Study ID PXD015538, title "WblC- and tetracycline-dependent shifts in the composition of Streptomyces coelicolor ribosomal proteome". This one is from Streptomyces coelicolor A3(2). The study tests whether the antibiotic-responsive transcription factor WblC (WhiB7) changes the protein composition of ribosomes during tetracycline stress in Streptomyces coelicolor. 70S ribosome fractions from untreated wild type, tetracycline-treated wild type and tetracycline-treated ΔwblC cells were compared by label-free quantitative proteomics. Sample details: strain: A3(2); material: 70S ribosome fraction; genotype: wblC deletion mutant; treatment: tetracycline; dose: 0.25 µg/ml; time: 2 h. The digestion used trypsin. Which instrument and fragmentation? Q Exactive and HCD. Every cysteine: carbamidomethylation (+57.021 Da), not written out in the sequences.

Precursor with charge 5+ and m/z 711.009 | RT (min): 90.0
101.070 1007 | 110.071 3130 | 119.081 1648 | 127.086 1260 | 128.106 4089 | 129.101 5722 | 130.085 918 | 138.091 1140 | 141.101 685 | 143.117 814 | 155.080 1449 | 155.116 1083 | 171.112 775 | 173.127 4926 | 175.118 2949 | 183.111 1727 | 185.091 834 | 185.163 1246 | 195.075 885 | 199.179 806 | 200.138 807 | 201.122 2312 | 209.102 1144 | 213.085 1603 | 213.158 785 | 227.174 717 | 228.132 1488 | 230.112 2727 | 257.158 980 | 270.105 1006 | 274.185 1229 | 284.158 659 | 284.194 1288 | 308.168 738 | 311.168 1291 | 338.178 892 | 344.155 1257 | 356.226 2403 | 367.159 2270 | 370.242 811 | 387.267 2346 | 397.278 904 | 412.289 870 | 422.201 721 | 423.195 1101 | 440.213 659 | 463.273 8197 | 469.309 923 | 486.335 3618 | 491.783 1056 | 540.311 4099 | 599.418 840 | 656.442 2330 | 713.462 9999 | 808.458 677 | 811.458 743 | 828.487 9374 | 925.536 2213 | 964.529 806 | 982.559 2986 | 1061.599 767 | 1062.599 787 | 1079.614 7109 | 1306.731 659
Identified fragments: 175.118 is y1 +R, 274.185 is y2 +V, 387.267 is y3 +L, 486.335 is y4 +V, 599.418 is y5 +L, 656.442 is y6 +G, 713.462 is y7 +G, 828.487 is y8 +N[+0.9840], 925.536 is y9 +P, 463.273 is y9²⁺, 982.559 is y10 +G, 491.783 is y10²⁺, 1079.614 is y11 +P, 540.311 is y11²⁺, 1306.731 is y14 +GAV, 201.122 is b2 +VT, 257.158 is y2-NH3, 370.242 is y3-NH3, 469.309 is y4-NH3, 811.458 is y8-NH3, 183.111 is b2-H2O, 284.158 is b3-H2O, 173.127 is a2, 127.086 is int PG-CO, 143.117 is int AV-CO, 155.080 is int PG, 171.112 is int AV, 185.091 is int PN[+0.9840]-CO, 185.163 is int LV-CO, 199.179 is int LL-CO, 200.138 is int NL-CO, 209.102 is int HA, 213.085 is int PN[+0.9840], 213.158 is int LV, 227.174 is int LL, 228.132 is int NL, 230.112 is int TQ, 270.105 is int GPN[+0.9840], 284.194 is int GLL, 308.168 is int VHA, 338.178 is int TVH, 344.155 is int TQN, 356.226 is int KGAV, 367.159 is int PGPN[+0.9840], 397.278 is int GLLL, 412.289 is int KGLL, 423.195 is int HAVD, 440.213 is int PN[+0.9840]GGL, 101.070 is imm Q, 110.071 is imm H
Best hit: VTTQNLTVHAVDAEKGLLLIKGAVPGPN[+0.9840]GGLVLVR [90%]
Theoretical neutral mass: 3550.0247 Da
Matched intensity: 83%
Bonds covered: 13 of 34
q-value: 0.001
Taxon: Streptomyces coelicolor
Order not fixed by the main ion series: V1-T2, T3-K21, G22-V24